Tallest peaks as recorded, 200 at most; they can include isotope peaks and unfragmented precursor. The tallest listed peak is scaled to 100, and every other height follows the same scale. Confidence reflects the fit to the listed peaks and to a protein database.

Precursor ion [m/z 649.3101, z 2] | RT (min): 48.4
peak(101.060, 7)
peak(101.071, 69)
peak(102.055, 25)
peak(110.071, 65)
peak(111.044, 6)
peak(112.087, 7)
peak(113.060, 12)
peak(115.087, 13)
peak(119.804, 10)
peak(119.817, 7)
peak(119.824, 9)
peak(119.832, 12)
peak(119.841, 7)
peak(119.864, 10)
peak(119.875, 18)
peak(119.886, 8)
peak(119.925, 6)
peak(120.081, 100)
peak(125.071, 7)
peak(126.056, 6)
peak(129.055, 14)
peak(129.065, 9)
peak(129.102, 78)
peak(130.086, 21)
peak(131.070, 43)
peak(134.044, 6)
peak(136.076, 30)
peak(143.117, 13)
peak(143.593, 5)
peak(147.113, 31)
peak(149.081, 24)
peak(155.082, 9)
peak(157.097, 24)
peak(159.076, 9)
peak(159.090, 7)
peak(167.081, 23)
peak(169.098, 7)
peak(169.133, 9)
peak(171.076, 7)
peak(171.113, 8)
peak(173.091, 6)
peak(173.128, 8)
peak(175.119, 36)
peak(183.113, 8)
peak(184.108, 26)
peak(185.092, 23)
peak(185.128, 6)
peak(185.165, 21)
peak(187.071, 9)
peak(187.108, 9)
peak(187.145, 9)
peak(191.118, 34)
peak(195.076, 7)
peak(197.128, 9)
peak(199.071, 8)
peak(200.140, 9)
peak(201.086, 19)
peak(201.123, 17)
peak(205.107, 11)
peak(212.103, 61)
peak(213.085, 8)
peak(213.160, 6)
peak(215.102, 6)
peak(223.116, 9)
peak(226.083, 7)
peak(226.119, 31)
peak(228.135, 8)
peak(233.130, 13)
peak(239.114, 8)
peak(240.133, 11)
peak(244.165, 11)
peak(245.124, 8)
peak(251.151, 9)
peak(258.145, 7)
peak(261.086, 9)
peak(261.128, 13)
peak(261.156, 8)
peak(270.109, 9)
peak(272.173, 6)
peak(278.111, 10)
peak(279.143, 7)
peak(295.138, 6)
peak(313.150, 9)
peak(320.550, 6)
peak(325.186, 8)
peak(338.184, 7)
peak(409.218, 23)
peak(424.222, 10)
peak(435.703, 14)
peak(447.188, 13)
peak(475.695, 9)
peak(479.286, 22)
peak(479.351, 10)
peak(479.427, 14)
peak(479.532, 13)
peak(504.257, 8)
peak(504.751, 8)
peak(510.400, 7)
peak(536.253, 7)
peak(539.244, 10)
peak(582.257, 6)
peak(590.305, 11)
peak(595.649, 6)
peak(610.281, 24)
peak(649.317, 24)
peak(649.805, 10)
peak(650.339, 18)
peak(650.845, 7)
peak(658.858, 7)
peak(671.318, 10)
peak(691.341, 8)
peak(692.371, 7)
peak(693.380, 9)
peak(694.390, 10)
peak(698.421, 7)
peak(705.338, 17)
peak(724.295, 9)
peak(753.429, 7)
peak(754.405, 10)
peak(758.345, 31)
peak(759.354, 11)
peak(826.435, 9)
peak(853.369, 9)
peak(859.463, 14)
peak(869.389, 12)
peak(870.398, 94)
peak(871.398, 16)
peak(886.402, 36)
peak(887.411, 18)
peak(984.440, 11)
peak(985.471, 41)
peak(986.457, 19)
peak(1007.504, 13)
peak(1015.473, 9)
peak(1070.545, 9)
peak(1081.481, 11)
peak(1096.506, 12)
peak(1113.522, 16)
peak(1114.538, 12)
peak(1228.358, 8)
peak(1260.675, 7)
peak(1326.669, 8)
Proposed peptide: SPQVQSFDFSR
Est. probability: 0.99
Intensity explained: 25% | Cleavages seen: 7 of 10 | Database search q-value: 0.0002 | From protein: Laminin subunit alpha-1 (LAMA1, P25391) | Protein positions: 3048-3058 | Protein's organism: Homo sapiens | Observed mass: 1296.606 Da | Residues the ladder does not order: S1-P2, F7-D8, F9-S10
Assignments:
* 101.071 = imm. Q
* 112.087 = imm. R-17
* 120.081 = imm. F
* 157.097 = a2
* 167.081 = b2-18
* 175.119 = y1
* 185.092 = b2
* 245.124 = y2-17
* 295.138 = b3-18
* 313.150 = b3
* 325.186 = int(PQV)
* 409.218 = y3
* 610.281 = b6-17
* 671.318 = y5
* 758.345 = y6
* 759.354 = y6+i
* 886.402 = y7
* 887.411 = y7+i
* 985.471 = y8
* 1096.506 = y9-17
* 1113.522 = y9

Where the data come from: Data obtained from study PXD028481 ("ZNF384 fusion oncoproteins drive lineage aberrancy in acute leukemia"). The material is from Homo sapiens. Experimental condition: extract: RIME chromatin immunoprecipitation. Digestion enzyme: trypsin. Peptides were fragmented with HCD and the spectra were recorded on Q Exactive.